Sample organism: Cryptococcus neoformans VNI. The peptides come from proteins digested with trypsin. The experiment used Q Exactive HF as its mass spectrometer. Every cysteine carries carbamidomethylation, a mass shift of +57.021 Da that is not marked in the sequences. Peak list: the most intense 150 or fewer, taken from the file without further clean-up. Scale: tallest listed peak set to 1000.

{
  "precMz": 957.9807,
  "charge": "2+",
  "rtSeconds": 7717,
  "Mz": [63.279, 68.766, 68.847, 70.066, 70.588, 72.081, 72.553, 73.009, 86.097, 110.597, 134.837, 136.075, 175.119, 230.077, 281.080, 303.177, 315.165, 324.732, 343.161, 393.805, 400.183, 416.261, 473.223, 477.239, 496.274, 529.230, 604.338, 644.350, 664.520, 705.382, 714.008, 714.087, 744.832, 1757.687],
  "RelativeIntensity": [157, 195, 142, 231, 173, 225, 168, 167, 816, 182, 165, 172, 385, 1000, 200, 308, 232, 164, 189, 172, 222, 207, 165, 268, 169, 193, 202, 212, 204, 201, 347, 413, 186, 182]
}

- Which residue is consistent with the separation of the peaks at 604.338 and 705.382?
  The spacing comes out at 101.044. That corresponds to threonine (T), residue mass 101.048.

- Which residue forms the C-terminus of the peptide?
  It is arginine (R).

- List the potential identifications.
  DNIGEGPLEVWTSTLQR (confidence 99%)

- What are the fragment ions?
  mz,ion
70.066,P immonium
72.081,V immonium
86.097,L/I immonium
175.119,y1+
230.077,b2+
303.177,y2+
315.165,a3+
343.161,b3+
400.183,b4+
416.261,y3+
604.338,y5+
705.382,y6+